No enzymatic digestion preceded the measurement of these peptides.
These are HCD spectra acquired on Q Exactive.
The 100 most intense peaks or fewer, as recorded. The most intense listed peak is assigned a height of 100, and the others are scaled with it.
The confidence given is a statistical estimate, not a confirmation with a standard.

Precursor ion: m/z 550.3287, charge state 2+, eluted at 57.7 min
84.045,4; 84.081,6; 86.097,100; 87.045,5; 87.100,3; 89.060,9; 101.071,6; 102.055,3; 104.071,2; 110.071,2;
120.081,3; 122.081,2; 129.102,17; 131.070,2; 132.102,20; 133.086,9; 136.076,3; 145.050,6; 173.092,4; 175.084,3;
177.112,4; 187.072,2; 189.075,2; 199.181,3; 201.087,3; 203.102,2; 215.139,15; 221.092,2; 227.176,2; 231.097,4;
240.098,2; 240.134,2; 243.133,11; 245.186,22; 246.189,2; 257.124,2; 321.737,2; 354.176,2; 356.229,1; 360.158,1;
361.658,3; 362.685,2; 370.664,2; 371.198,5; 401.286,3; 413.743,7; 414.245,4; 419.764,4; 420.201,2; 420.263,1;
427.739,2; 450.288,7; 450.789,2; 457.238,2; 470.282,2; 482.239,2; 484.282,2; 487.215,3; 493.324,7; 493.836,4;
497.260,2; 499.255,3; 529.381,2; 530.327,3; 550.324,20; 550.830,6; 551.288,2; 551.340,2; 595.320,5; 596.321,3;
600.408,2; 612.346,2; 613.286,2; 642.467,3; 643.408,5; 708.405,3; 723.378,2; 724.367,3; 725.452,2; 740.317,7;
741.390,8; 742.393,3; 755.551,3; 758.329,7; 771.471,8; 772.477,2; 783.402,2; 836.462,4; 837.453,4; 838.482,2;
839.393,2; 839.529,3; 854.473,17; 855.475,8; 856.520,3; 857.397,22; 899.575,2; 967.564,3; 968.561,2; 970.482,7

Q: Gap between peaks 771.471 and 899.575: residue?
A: The distance between the peaks is 128.104, which fits the residue mass of lysine (K), 128.095.

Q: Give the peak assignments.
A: 84.045 E-H2O immonium, 84.081 K-NH3 immonium, 86.097 L/I immonium, 87.100 L/I immonium isotope, 101.071 Q immonium, 102.055 E immonium, 132.102 y1, 173.092 a2, 201.087 b2, 227.176 y2-H2O, 245.186 y2, 246.189 y2 isotope, 450.288 y7++, 450.789 y7++ isotope, 457.238 b4, 530.327 y4, 550.324 p++, 550.830 p++ isotope, 643.408 y5, 708.405 b6-H2O, 771.471 y6, 772.477 y6 isotope, 837.453 b7-H2O, 899.575 y7

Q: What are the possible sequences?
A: AEKQLREIL (85%)
Another precursor seems to contribute: KENDPSSVLL (2+), giving 487.215 b4, 758.329 b7, 857.397 b8, 970.482 b9